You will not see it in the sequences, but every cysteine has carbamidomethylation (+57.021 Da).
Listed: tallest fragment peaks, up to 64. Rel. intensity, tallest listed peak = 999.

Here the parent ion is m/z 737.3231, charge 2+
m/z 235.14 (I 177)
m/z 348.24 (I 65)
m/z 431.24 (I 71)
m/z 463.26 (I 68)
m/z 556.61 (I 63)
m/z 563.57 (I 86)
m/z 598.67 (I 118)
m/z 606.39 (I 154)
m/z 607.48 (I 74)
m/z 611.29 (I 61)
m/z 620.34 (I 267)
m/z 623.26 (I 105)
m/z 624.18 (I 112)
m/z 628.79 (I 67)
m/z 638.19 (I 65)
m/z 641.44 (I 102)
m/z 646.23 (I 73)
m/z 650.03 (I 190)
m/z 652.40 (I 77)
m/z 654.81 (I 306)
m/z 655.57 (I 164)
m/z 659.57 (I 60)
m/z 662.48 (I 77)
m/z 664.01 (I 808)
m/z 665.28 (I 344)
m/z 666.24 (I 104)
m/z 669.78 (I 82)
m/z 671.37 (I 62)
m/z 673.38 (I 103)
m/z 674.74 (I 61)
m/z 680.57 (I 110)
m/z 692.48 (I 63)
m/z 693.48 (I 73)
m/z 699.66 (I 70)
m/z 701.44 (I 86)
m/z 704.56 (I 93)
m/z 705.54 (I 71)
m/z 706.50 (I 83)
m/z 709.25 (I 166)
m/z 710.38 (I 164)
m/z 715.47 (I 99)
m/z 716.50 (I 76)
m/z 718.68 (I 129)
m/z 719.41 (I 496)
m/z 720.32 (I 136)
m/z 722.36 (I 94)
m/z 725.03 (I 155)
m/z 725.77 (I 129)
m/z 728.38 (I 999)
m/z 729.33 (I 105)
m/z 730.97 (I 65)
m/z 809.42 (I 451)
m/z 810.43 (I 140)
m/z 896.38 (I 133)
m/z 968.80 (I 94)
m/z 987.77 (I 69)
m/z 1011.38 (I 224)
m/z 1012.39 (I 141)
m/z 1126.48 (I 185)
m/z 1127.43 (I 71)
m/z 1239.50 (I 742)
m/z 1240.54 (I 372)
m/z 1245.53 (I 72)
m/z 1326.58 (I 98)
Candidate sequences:
1. DLDTHQVSDDLSE (prob. 99%)
Mods: none | Calculated monoisotopic mass: 1472.6267 Da | Explained intensity: 52% | Cleavages seen: 7 of 12 | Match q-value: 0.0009 | Neutral mass: 1472.632 Da | Termini: one end was not made by the enzyme | Order not shown by the fragments: D1-L2, D3-V7
Fragment ions: {"728.38": "prec-H2O++", "664.01": "b12++", "1239.50": "b11", "809.42": "b7", "1240.54": "b11 13C", "665.28": "y6", "620.34": "b11++", "1011.38": "b9", "1126.48": "b10", "235.14": "y2", "810.43": "b7 13C", "896.38": "b8", "623.26": "y11++", "666.24": "y6 13C", "1326.58": "b12", "1245.53": "y11", "1127.43": "b10 13C", "463.26": "y4", "348.24": "y3"}

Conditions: Experimental condition: run type: standard; material: synthetic tryptic peptide pool. Instrument: Orbitrap Fusion ETD, CID. Fragment m/z values are accurate only to about 0.5. No biological sample was used; the peptides were synthesised.